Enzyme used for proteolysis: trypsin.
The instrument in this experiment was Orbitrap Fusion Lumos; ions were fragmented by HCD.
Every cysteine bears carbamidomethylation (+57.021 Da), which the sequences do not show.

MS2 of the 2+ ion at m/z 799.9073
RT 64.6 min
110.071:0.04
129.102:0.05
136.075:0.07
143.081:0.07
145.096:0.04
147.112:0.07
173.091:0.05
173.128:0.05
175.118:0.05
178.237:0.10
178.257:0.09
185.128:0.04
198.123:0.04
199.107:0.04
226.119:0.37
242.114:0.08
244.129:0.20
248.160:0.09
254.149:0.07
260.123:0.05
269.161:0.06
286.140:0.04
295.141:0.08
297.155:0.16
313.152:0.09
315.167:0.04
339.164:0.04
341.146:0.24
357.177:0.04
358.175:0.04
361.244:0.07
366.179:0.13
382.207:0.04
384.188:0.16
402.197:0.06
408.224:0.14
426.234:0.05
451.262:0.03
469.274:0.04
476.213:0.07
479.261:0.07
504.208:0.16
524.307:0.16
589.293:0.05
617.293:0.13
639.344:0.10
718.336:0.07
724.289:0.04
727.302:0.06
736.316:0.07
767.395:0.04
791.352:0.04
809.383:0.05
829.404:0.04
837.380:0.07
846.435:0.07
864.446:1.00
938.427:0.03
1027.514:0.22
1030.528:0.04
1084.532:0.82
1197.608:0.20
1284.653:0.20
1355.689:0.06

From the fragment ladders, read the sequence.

Precursor: m/z 799.9073; charge: 2+; neutral mass: 1597.800 Da.

y series, read from the C-terminus, starting from water plus a proton (19.018):
y1 147.112: +128.094 = K
y2 248.160: +101.048 = T
y3 361.244: +113.084 = L/I
y4 524.307: +163.063 = Y
y6 767.395: +243.088 = a gap that may be D + Q, or E + N, or G + W (this step gives no order)
y7 864.446: +97.051 = P
y8 1027.514: +163.068 = Y
y9 1084.532: +57.018 = G
y10 1197.608: +113.076 = L/I
y11 1284.653: +87.045 = S
y12 1355.689: +71.036 = A
From the last y ion to the whole peptide (MH+): 243.12 = a gap that may be D + K, or G + W, or R + S (this step gives no order)

b-ion ladder, read starting at the N-terminus, from a single proton (1.007):
b2 143.081: +142.074 = perhaps A + A
b3 244.129: +101.048 = T
b4 315.167: +71.038 = A
b5 402.197: +87.030 = S

These singly charged ions give only part of the sequence: [gap 142.074]TASLGYP[gap 243.088]YLTK. Leu and Ile weigh the same, so both are written L.

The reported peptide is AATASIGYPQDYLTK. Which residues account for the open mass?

The gap of 142.074 is AA, calculated 142.074.
The gap of 243.088 is QD, calculated 243.086.
Total: 1597.799 Da calculated, 1597.800 Da from the precursor.

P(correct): 0.99
Fragment annotation: y(1) (147.112), y(2) (248.160), y(3) (361.244), y(4) (524.307), y(6) (767.395), y(7) (864.446), y(8) (1027.514), y(9) (1084.532), y(10) (1197.608), y(11) (1284.653), y(12) (1355.689), b(2) (143.081), b(3) (244.129), b(4) (315.167), b(5) (402.197), y(1)-18 (129.102), y(7)-18 (846.435), b(3)-18 (226.119), b(4)-18 (297.155), b(5)-18 (384.188), int(AT-28) (145.096), int(AT) (173.091), int(TAS-18) (242.114), int(TAS) (260.123), int(PQD) (341.146), int(YPQD) (504.208), int(PQDYL) (617.293), int(PQDYLT) (718.336), Y immonium (136.075)